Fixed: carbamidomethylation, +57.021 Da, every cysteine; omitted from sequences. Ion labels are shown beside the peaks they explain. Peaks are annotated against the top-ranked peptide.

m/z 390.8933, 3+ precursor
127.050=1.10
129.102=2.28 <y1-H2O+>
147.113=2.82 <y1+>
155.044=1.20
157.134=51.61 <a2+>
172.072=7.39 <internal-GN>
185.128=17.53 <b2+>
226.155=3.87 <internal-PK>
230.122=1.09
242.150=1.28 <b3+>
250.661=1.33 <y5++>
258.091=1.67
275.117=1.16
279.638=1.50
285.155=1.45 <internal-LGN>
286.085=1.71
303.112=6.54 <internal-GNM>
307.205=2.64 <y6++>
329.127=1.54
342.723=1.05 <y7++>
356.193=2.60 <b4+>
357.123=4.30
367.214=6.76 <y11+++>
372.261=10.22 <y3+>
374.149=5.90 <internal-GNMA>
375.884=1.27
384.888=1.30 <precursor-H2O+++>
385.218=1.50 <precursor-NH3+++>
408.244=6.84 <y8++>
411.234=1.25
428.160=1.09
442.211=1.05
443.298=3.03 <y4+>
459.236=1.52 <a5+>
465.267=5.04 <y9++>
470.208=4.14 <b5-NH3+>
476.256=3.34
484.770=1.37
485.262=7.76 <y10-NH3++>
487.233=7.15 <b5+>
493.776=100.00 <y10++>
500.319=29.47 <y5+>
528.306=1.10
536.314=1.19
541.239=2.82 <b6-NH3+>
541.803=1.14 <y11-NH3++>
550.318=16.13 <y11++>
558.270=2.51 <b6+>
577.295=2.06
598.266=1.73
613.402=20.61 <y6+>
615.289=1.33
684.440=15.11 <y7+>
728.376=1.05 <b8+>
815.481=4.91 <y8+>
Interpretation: ALGNMALGAPKK (almost certain)
Modifications: none
Chemical formula: C51H91N15O14S
Error: -0.8 ppm
Neutral mass: 1169.658 Da
Residues the ladder does not order: P10-K11

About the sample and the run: The sample: run type: standard. Fragmented using HCD. Material: synthetic peptides.